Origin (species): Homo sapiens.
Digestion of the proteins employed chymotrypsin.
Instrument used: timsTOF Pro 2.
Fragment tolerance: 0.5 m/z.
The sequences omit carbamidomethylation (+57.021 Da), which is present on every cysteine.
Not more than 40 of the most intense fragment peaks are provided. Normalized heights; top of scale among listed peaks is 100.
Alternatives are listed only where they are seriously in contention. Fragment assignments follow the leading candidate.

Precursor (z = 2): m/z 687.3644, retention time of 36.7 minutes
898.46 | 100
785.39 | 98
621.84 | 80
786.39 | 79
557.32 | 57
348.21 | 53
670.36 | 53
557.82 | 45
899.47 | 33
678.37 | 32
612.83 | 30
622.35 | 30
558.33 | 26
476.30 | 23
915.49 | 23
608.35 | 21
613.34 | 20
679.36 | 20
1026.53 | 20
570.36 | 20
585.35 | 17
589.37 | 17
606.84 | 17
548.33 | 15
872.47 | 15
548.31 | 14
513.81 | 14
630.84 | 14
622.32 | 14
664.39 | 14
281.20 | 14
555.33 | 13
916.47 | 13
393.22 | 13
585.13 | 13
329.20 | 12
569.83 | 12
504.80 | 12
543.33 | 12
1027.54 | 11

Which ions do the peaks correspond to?
898.46 [b8], 785.39 [b7], 621.84 [b11++], 557.32 [b10++], 348.21 [y3], 670.36 [b6], 899.47 [b8 M+1], 678.37 [prec-H2O++], 476.30 [y4], 915.49 [y8-NH3], 1026.53 [b9], 589.37 [y5], 513.81 [b9++], 555.33 [b5], 916.47 [y8-NH3 M+1], 393.22 [b7++], 329.20 [b3]

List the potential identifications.
GRDLLDDLKSEL [almost certain, 99%]

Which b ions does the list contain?
b3, b5, b6, b7, b8, b9, b10 and b11.

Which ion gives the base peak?
What appears at m/z 898.46 is b8, namely the first 8 residues (GRDLLDDL), charge 1+.

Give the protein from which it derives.
Annexin A5 (ANXA5, P08758), residues 62 to 73; the same sequence is also encoded elsewhere (other genes: 1).